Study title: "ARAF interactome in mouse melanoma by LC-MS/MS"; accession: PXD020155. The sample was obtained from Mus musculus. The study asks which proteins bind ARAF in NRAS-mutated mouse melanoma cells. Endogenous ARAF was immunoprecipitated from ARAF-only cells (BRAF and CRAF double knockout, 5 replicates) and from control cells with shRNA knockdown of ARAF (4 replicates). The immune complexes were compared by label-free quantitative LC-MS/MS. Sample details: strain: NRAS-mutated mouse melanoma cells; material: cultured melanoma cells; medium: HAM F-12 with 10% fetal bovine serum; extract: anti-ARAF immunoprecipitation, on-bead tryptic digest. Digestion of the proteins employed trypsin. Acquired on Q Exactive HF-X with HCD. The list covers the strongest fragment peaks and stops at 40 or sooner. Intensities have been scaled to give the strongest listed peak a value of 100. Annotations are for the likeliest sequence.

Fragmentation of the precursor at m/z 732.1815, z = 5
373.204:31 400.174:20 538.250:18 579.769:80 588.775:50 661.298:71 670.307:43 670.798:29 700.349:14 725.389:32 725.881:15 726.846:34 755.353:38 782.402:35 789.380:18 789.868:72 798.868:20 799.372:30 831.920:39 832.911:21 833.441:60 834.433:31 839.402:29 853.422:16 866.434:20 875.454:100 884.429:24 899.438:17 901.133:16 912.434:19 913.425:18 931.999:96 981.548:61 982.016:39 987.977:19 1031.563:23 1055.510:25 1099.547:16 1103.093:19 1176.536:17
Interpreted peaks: y(3) (373.204), y(7) (833.441), y(12)++ (725.389), y(13)++ (782.402), y(15)++ (875.454), y(16)++ (931.999), y(17)++ (981.548), y(20)++ (1103.093), b(5) (670.307), b(6)++ (400.174), b(7) (912.434), b(8)++ (538.250), b(9) (1176.536), b(9)++ (588.775), b(11)++ (726.846), b(12)++ (755.353), b(13)++ (798.868), b(9)-H2O++ (579.769), b(10)-H2O++ (661.298), b(13)-H2O++ (789.868), b(14)-H2O++ (839.402), a(7) (884.429), b(13)++ 13C (799.372)
Candidates:
1. RFDHNEIYTYIGSVVISVNPYRSLPIYSPEK (confidence 99%)
Formula: C169H254N42O49; Precursor error: +1.0 ppm; Intensity explained: 73%; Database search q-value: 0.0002; Precursor neutral mass: 3655.871 Da